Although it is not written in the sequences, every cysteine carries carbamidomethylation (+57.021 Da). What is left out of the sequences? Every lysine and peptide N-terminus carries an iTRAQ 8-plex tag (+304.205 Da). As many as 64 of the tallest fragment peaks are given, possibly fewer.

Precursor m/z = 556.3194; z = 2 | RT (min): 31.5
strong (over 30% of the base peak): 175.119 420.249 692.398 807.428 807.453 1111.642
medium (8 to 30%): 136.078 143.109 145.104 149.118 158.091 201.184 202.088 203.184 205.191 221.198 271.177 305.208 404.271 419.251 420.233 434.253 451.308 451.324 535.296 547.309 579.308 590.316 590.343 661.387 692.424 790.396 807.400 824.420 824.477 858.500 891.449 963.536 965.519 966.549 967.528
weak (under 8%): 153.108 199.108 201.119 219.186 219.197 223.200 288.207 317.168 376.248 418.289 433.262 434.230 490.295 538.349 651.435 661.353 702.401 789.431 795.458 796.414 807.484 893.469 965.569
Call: DLGAYLR, 0.95
Elemental formula: C43[13C]7H82N13[15N]O14
Precursor error: -8.8 ppm
Matched intensity: 34%
Cleavages seen: 5 of 6
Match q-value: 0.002
Source protein: Mitochondrial nucleoid factor 1 (UQCC2, A0ABI7YS05)
Protein's organism: Felis catus
Precursor neutral mass: 1110.624 Da
Annotated peaks:
- 1111.642: prec
- 692.398: y6
- 175.119: y1
- 420.233: b1
- 661.387: b4
- 136.078: immonium Y
- 590.343: b3
- 158.091: y1-NH3
- 271.177: y2-NH3
- 547.309: prec-H2O²⁺
- 288.207: y2

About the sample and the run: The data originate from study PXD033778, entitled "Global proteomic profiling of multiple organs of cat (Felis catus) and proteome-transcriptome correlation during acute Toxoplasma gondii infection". The analysed material came from Felis catus. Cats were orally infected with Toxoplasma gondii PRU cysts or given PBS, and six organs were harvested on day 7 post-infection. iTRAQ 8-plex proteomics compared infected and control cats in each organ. The sample: time: 7 days post-infection. The digest was prepared with trypsin. Acquisition instrument: TripleTOF 5600.